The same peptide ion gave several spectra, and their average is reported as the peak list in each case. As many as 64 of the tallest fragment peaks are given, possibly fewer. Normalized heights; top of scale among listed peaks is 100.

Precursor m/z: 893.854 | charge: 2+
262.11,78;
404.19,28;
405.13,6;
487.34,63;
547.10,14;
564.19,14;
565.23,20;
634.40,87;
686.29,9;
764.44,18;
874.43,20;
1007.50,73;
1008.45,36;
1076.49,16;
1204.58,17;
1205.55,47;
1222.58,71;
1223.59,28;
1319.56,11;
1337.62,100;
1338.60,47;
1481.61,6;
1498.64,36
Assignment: C[+57.0215]EC[+57.0215]N[+0.9840]QSDEEFGGVVR
ID confidence: 90%
Next best: none in contention
Mods: carbamidomethylation on C1, carbamidomethylation on C3 and deamidation on N4; Explained intensity: 86%; Bonds covered: 5 of 14; Organism: Escherichia coli; Residues the ladder does not order: C1-C3, Q5-S6, D7-E9, G11-R15
Peak annotations: 487.34 is y5 | 634.40 is y6 +F | 1007.50 is y9 +DEE | 1222.58 is y11 +QS | 1337.62 is y12 +N[+0.9840] | 565.23 is b4 | 874.43 is y8-H2O | 1076.49 is y10-H2O | 1204.58 is y11-H2O | 1205.55 is y11-NH3 | 1319.56 is y12-H2O | 547.10 is b4-H2O | 262.11 is a2 | 1008.45 is y9 M+1 | 1223.59 is y11 M+1 | 1338.60 is y12 M+1

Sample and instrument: The sample under study is from Escherichia coli. The experiment used HCD for fragmentation. Fragment m/z values are accurate only to about 0.5.